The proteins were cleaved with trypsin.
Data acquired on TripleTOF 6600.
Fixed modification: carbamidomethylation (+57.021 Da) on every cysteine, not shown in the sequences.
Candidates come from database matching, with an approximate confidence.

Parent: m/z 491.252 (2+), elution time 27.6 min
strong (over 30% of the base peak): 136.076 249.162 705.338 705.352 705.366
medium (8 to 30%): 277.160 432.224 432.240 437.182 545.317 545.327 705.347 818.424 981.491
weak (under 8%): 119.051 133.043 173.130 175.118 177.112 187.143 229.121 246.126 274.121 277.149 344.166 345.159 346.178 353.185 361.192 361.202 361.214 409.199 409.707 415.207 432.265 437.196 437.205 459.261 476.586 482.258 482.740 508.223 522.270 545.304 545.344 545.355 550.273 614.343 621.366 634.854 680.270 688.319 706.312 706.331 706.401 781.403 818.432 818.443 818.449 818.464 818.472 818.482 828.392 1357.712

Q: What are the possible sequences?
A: YICLAWR - very high, 99%

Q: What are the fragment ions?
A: 133.043: immonium C(cam), 136.076: immonium Y, 175.118: y1, 249.162: a2, 277.160: b2, 344.166: y2-NH3, 345.159: int(CLA), 353.185: y5++, 361.202: y2, 415.207: y3-NH3, 432.240: y3, 437.182: b3, 482.740: precursor-NH3++, 545.317: y4, 550.273: b4, 688.319: y5-NH3, 705.352: y5, 818.432: y6

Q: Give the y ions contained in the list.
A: y1, y2, y3, y4, y5 and y6.